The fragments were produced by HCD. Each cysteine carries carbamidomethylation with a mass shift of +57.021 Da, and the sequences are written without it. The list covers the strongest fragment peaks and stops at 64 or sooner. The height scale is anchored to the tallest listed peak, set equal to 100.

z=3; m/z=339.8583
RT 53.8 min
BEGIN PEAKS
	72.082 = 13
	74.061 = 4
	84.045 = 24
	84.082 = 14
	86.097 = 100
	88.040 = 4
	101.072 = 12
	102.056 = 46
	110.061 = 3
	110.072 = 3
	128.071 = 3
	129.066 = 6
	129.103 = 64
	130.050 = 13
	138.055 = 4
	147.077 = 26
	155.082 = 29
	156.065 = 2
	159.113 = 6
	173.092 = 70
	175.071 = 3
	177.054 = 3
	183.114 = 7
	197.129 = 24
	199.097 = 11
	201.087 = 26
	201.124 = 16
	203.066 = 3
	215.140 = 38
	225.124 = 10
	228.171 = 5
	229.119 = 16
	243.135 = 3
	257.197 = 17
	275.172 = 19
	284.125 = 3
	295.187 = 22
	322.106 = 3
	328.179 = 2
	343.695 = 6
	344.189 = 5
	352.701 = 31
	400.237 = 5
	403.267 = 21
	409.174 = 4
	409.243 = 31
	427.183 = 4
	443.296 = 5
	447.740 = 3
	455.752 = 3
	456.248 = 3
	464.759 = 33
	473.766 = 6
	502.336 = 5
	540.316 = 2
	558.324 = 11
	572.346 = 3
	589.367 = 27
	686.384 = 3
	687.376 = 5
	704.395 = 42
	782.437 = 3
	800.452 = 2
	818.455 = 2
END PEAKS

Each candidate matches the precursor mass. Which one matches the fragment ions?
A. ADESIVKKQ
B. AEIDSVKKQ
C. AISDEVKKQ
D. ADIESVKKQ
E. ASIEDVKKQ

B. Matches among the b and y ions: 5 for A, 11 for B, 5 for C, 7 for D and 5 for E.

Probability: 0.99
Annotated peaks: imm(V) (72.082), imm(E-H2O) (84.045), imm(K-NH3) (84.082), imm(L/I) (86.097), imm(D) (88.040), imm(Q) (101.072), imm(E) (102.056), y1-H2O (129.066), y1-NH3 (130.050), y1 (147.077), a2 (173.092), DS-CO internal (175.071), b2 (201.087), ID-CO internal (201.124), DS internal (203.066), EI-CO internal (215.140), EI-H2O internal (225.124), VK internal (228.171), ID internal (229.119), EI internal (243.135), KK internal (257.197), y2 (275.172), y5(2+) (295.187), y6-H2O(2+) (343.695), y6-NH3(2+) (344.189), y6(2+) (352.701), y7-H2O(2+) (400.237), y3 (403.267), y7(2+) (409.243), SVKK internal (443.296), y8-H2O(2+) (464.759), y8(2+) (473.766), y4 (502.336), y5-NH3 (572.346), y5 (589.367), y6-H2O (686.384), y6 (704.395), y7-NH3 (800.452)